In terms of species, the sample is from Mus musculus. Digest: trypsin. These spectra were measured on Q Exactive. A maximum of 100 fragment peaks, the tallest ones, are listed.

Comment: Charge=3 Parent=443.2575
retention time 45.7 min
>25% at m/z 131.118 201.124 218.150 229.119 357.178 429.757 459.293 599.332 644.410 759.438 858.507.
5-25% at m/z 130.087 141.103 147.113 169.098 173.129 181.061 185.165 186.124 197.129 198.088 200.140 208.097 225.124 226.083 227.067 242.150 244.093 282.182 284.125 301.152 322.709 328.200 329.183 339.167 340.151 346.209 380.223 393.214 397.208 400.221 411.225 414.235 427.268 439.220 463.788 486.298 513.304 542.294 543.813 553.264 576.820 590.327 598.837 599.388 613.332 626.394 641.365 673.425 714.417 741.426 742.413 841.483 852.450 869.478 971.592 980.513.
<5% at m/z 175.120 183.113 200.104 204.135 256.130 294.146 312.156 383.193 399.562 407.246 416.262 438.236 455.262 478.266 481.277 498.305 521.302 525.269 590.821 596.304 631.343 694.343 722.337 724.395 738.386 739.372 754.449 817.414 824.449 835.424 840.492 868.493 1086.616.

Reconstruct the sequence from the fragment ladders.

The 3+ precursor at m/z 443.2575 corresponds to a neutral mass of 1326.751 Da.

The y series is read from the C-terminus and starts from water plus a proton (19.018):
y1 147.113: +128.095 = K
y2 218.150: +71.037 = A
y3 346.209: +128.059 = Q
y4 459.293: +113.084 = L/I
y5 644.410: +185.117 = K(+57.02)
y6 759.438: +115.028 = D
y7 858.507: +99.069 = V
y8 971.592: +113.085 = L/I
y9 1086.616: +115.024 = D
Last y ion to MH+: 241.14 = a gap consistent with L/I + Q

b series from the N-terminal end, starting value H+ (1.007):
b2 242.150: +241.143 = a gap consistent with L/I + Q
b3 357.178: +115.028 = D
b(n) 869.478: +512.300 = an unresolved gap

Putting the steps together: [241.143]DLVDK[Carbamidomethyl]LQAK. This is not a full sequence. Read L as L or I.

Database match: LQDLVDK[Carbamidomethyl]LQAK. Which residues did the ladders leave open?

241.143 = LQ (calculated 241.143)
The whole peptide comes to 1326.751 Da, against 1326.751 measured.

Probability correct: 0.90
Marked peaks:
130.087  y1-NH3
147.113  y1
200.104  internal QA
200.140  y2-H2O
201.124  y2-NH3
218.150  y2
225.124  b2-NH3
229.119  internal DL
242.150  b2
244.093  internal QD
301.152  internal DK[Carbamidomethyl]
322.709  y5(2+)
328.200  y3-H2O
329.183  a3
339.167  b3-H2O
340.151  b3-NH3
346.209  y3
357.178  b3
380.223  y6(2+)
400.221  internal VDK[Carbamidomethyl]
414.235  internal DK[Carbamidomethyl]L
427.268  internal K[Carbamidomethyl]LQ
429.757  y7(2+)
459.293  y4
486.298  y8(2+)
498.305  internal K[Carbamidomethyl]LQA
513.304  internal LVDK[Carbamidomethyl]
542.294  internal DK[Carbamidomethyl]LQ
543.813  y9(2+)
598.837  y10-H2O(2+)
599.332  y10-NH3(2+)
644.410  y5
741.426  y6-H2O
742.413  y6-NH3
759.438  y6
840.492  y7-H2O
841.483  y7-NH3
852.450  b7-NH3
858.507  y7
869.478  b7
971.592  y8
1086.616  y9